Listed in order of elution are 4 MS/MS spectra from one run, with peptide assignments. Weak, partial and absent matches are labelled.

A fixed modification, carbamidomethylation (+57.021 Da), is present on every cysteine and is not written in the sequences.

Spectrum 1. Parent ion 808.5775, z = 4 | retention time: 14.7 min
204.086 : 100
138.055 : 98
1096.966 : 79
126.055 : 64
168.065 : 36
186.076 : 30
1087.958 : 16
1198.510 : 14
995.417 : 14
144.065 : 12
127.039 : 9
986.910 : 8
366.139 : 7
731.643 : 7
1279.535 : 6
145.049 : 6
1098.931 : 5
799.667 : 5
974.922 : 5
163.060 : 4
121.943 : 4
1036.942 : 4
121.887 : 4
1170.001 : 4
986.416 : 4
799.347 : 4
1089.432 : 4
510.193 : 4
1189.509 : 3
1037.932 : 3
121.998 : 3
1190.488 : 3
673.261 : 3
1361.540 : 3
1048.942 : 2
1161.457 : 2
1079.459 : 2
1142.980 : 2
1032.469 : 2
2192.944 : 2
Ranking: unidentified

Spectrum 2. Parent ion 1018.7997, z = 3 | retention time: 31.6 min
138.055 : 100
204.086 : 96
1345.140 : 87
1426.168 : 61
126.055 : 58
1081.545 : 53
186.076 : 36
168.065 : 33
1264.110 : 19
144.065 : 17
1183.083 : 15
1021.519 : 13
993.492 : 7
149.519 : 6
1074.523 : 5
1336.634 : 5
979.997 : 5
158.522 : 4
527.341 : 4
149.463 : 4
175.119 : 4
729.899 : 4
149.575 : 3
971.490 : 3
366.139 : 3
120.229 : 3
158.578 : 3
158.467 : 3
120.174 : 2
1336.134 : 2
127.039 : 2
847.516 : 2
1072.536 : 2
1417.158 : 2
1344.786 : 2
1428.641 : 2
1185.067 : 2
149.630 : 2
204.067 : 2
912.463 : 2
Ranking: no peptide assigned

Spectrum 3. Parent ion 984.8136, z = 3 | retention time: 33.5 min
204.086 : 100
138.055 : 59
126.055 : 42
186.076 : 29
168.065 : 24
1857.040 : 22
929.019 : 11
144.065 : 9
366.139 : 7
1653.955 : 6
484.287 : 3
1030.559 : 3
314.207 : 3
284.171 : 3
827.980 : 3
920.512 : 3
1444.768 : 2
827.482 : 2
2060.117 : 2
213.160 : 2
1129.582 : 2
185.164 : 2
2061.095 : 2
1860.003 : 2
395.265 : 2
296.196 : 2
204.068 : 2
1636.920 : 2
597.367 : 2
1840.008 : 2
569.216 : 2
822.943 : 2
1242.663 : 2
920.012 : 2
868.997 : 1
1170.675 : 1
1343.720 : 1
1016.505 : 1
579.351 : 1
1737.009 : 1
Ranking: {"LVTVTTLNTN(HexNAc4Hex3)ISIHK": "90%"}
Fragment matches:
138.055: HexNAc fragment oxonium
144.065: HexNAc fragment oxonium
168.065: HexNAc-2H2O oxonium
185.164: a2
186.076: HexNAc-H2O oxonium
204.086: HexNAc oxonium
213.160: b2
284.171: y2
296.196: b3-H2O
314.207: b3
366.139: HexHexNAc oxonium
395.265: b4-H2O
484.287: y4
597.367: y5
827.482: Y0²⁺
827.980: Y0²⁺ M+1
929.019: Y1²⁺
1030.559: Y2²⁺
1170.675: b11
1653.955: Y0
1857.040: Y1
2060.117: Y2

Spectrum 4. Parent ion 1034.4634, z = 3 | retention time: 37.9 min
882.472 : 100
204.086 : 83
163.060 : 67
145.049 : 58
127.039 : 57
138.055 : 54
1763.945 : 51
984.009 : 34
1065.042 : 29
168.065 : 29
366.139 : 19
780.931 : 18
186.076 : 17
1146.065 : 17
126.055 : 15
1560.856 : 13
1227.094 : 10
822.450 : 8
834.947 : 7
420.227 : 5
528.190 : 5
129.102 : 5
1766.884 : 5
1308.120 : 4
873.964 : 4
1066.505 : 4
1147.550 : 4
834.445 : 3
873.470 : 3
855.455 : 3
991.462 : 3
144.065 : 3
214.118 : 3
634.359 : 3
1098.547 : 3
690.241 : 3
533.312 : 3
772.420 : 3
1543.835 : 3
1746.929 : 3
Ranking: {"VNNPLKN(HexNAc2Hex7)FTLCLK": "90%"}
Fragment matches:
129.102: y1-H2O
138.055: HexNAc fragment oxonium
144.065: HexNAc fragment oxonium
168.065: HexNAc-2H2O oxonium
186.076: HexNAc-H2O oxonium
204.086: HexNAc oxonium
214.118: b2
366.139: HexHexNAc oxonium
420.227: y3
528.190: Hex2HexNAc oxonium
533.312: y4
634.359: y5
780.931: Y0²⁺
882.472: Y1²⁺
984.009: Y2²⁺
1065.042: Y3²⁺
1146.065: Y4²⁺
1227.094: Y5²⁺
1560.856: Y0
1763.945: Y1

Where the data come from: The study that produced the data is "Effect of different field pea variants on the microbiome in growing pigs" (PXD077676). Organism: Sus scrofa domesticus. Conditions of this sample: extract: enriched microbial cell proteins. The peptides come from proteins digested with trypsin. Data were collected with HCD fragmentation on Q Exactive HF.